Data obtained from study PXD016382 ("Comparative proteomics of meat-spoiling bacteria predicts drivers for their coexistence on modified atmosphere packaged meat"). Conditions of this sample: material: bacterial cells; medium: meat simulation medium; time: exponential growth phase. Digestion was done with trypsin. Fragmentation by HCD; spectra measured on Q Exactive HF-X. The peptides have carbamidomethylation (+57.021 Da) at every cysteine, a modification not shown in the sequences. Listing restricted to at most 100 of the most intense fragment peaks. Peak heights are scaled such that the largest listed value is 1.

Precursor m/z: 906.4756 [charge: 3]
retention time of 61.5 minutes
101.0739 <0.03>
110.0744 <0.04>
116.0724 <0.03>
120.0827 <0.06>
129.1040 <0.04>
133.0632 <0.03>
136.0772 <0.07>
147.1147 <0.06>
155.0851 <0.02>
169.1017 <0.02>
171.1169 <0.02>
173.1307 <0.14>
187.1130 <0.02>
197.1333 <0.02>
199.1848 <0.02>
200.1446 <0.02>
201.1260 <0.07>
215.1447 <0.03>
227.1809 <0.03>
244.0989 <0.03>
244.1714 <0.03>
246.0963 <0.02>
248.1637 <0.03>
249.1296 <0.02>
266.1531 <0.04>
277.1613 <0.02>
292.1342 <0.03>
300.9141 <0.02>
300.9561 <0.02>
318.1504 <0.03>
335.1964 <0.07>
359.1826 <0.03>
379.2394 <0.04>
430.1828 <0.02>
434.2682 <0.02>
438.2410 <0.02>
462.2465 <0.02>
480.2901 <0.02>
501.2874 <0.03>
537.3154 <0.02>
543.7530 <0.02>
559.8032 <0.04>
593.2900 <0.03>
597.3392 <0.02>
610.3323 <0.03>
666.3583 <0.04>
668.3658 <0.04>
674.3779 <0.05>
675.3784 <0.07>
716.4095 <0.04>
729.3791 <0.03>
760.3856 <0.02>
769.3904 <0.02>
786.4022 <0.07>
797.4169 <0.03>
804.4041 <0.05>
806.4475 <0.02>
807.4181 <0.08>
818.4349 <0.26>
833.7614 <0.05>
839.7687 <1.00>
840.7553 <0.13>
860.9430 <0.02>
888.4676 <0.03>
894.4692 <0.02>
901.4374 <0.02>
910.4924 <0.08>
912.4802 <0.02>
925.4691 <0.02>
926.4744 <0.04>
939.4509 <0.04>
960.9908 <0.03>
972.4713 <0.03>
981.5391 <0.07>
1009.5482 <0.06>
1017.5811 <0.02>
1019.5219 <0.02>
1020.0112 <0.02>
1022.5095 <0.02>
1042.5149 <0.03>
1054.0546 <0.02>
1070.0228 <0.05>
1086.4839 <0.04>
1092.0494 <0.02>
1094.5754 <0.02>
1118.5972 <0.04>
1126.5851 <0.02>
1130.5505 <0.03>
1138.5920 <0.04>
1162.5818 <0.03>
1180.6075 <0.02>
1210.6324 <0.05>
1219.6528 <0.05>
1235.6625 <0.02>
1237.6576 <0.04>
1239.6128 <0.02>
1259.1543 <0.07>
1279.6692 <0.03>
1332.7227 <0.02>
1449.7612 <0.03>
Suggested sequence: TVPPAITADTGM[Oxidation]DVLTHALEAYVSTK
Chance of being right: 99%
PTMs: oxidation on M12; Monoisotopic mass: 2716.3629 Da; Precursor mass error: +15.5 ppm; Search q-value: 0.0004; Measured neutral mass: 2716.405 Da; Order taken from the database: T1-V2, P4-A5, A8-D9, T10-D13
Annotated peaks: y1 (147.1147) | y2 (248.1637) | y3 (335.1964) | y4 (434.2682) | y5 (597.3392) | y6 (668.3658) | y7 (797.4169) | y8 (910.4924) | y9 (981.5391) | y10 (1118.5972) | y10^2 (559.8032) | y11 (1219.6528) | y11^2 (610.3323) | y12 (1332.7227) | y13^2 (716.4095) | y17^2 (926.4744) | y19^2 (1019.5219) | y20^2 (1070.0228) | y21^2 (1126.5851) | y23^2 (1210.6324) | y23^3 (807.4181) | y24^2 (1259.1543) | y24^3 (839.7687) | b2 (201.1260) | b19^2 (960.9908) | y1-H2O (129.1040) | y2-NH3^2 (116.0724) | y17-CH4SO^2 (894.4692) | y21-CH4SO^2 (1094.5754) | a2 (173.1307) | internal-PPA (266.1531) | internal-PPAI (379.2394) | internal-PPAIT (480.2901) | H immonium (110.0744) | Y immonium (136.0772)